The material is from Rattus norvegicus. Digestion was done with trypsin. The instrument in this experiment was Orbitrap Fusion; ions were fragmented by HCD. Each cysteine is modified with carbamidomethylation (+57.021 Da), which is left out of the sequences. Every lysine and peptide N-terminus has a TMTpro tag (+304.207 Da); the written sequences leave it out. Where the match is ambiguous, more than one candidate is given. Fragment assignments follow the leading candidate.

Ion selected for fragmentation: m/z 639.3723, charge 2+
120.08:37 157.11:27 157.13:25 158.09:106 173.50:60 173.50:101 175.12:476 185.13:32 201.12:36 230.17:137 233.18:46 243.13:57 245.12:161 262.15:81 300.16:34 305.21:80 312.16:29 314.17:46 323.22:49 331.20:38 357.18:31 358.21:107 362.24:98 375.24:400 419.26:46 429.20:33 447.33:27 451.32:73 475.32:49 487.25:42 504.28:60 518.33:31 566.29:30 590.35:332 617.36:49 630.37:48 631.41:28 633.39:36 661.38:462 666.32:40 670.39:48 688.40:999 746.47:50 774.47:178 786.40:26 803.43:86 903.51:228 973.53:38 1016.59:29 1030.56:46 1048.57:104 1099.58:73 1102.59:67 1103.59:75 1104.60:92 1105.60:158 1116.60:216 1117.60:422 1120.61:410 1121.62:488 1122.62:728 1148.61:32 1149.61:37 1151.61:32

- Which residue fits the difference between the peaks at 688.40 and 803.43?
  A difference of 115.03 is observed; it matches aspartate (D), residue mass 115.03.

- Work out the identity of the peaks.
  175.12 y(1) +R
262.15 y(2) +S
375.24 y(3) +L
504.28 y(4) +E
617.36 y(5) +I
688.40 y(6) +A
803.43 y(7) +D
362.24 b(1) +G
475.32 b(2) +L
590.35 b(3) +D
661.38 b(4) +A
774.47 b(5) +I
903.51 b(6) +E
1016.59 b(7) +L
157.11 y(1)-H2O
158.09 y(1)-NH3
245.12 y(2)-NH3
358.21 y(3)-NH3
487.25 y(4)-NH3
670.39 y(6)-H2O
786.40 y(7)-NH3
447.33 a(2)
633.39 a(4)
746.47 a(5)
630.37 precursor-H2O(2+)
157.13 int(AI-CO)
185.13 int(AI)
201.12 int(LS)
243.13 int(IE)
300.16 int(LDA)
314.17 int(AIE)
429.20 int(DAIE)
305.21 tag ion

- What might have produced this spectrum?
  #1 GLDAIELSR	99%